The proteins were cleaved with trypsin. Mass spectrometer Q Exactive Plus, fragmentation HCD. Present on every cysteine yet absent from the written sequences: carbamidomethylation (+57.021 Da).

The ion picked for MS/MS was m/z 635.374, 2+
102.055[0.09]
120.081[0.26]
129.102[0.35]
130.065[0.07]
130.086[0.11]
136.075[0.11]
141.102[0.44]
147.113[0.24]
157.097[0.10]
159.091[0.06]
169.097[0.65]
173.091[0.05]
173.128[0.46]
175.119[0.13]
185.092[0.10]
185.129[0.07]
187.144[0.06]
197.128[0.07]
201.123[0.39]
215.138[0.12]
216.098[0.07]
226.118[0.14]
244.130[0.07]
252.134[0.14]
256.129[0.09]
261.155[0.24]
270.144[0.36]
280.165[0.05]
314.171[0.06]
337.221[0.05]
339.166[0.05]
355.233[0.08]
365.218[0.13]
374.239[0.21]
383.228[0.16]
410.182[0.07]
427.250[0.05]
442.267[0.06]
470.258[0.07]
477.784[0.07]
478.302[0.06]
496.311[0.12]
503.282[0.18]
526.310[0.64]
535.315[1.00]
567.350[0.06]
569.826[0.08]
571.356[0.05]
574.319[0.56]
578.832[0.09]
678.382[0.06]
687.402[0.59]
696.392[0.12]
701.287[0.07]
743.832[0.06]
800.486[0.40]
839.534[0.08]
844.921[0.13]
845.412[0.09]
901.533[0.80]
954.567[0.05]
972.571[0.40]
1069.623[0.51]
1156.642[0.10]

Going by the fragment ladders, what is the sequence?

Precursor (2+) at m/z 635.374: neutral mass 1268.733 Da.

Here is the y series, read from the C-terminus and starting from water plus a proton (19.018):
y1 147.113: +128.095 = K
y2 261.155: +114.042 = N
y3 374.239: +113.084 = L/I
y4 503.282: +129.043 = E
y5 574.319: +71.037 = A
y6 687.402: +113.083 = L/I
y7 800.486: +113.084 = L/I
y8 901.533: +101.047 = T
y9 972.571: +71.038 = A
y10 1069.623: +97.052 = P
Interval from the last y ion to the full peptide (MH+): 200.12 = tentatively L/I + S, or T + V, order unknown

Series: b; read from: N-terminus; start: a proton (1.007):
b2 201.123: +200.116 = tentatively L/I + S, or T + V, order unknown
b? 470.258: +269.135 = residues not identified by this step

These steps get as far as [gap 200.116]PATLLAELNK, leaving the gaps open. L = Leu or Ile.

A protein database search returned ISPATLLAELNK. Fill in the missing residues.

The gap of 200.116 is IS, calculated 200.116.
Its calculated mass is 1268.734 Da, and the precursor gives 1268.733.

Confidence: almost certain
Peak annotations:
| m/z | ion |
|---|---|
| 102.055 | Imm-E |
| 129.102 | y1-H2O |
| 130.086 | y1-NH3 |
| 141.102 | int(PA-CO) |
| 147.113 | y1 |
| 157.097 | int(SP-CO) |
| 169.097 | int(PA) |
| 173.091 | int(AT) |
| 173.128 | a2 |
| 185.092 | int(SP) |
| 185.129 | int(LA) |
| 187.144 | int(TL-CO) |
| 197.128 | int(TL-H2O) |
| 201.123 | b2 |
| 215.138 | int(TL) |
| 244.130 | y2-NH3 |
| 252.134 | int(PAT-H2O) |
| 256.129 | int(SPA) |
| 261.155 | y2 |
| 270.144 | int(PAT) |
| 280.165 | b3-H2O |
| 314.171 | int(LAE) |
| 374.239 | y3 |
| 383.228 | int(PATL) |
| 442.267 | y8-H2O 2+ |
| 470.258 | b5 |
| 477.784 | y9-H2O 2+ |
| 496.311 | int(PATLL) |
| 503.282 | y4 |
| 526.310 | y10-H2O 2+ |
| 535.315 | y10 2+ |
| 567.350 | int(PATLLA) |
| 569.826 | y11-H2O 2+ |
| 574.319 | y5 |
| 578.832 | y11 2+ |
| 687.402 | y6 |
| 800.486 | y7 |
| 901.533 | y8 |
| 954.567 | y9-H2O |
| 972.571 | y9 |
| 1069.623 | y10 |